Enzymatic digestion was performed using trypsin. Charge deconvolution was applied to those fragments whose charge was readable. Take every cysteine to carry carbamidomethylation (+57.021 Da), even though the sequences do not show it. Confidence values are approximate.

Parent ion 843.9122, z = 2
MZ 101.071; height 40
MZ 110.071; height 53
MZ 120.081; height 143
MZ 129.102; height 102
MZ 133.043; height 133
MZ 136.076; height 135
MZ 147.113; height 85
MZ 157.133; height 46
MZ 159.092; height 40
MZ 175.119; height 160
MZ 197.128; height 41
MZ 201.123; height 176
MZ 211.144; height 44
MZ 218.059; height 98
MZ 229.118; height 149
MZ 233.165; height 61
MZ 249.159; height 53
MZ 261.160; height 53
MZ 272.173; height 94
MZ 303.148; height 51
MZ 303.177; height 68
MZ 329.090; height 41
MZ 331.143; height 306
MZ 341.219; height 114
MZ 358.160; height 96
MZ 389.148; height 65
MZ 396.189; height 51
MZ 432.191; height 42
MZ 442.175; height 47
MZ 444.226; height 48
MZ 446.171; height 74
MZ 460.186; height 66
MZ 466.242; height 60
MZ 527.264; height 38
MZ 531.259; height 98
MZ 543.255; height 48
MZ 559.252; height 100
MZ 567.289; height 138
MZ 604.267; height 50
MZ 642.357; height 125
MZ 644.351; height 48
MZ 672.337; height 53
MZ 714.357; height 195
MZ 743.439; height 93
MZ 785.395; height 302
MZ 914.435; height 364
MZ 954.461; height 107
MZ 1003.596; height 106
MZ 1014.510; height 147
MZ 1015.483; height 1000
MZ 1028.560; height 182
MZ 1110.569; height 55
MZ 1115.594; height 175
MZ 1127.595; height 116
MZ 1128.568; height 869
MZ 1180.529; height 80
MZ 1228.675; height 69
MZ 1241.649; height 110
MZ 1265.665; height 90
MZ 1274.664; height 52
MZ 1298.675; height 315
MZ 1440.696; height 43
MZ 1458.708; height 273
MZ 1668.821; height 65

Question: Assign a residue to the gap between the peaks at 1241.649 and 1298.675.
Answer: Gap 57.026: glycine (G), residue mass 57.021.

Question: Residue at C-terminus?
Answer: R (arginine).

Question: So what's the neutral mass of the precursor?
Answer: 1685.810 Da, obtained as 2 × (m/z − 1.00728).

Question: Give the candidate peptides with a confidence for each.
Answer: VECGLLTEAFTYQR [high, 99%]

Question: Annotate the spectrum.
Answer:
- y8, 1015.483
- y9, 1128.568
- y7, 914.435
- y11, 1298.675
- int CGL, 331.143
- y6, 785.395
- y12, 1458.708
- y5, 714.357
- a2, 201.123
- y1, 175.119
- b2, 229.118
- imm. F, 120.081
- y4, 567.289
- imm. Y, 136.076
- imm. C(cam), 133.043
- y10, 1241.649
- b5, 559.252
- a5, 531.259
- int CG, 218.059
- b4, 446.171
- y2, 303.177
- int ECGL, 460.186
- b3, 389.148
- y3, 466.242
- b6, 672.337
- int CGLL, 444.226
- y12-H2O, 1440.696
- imm. Q, 101.071

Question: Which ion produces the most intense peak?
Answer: The m/z 1015.483 peak is y8, meaning the last 8 residues (TEAFTYQR), charge 1+.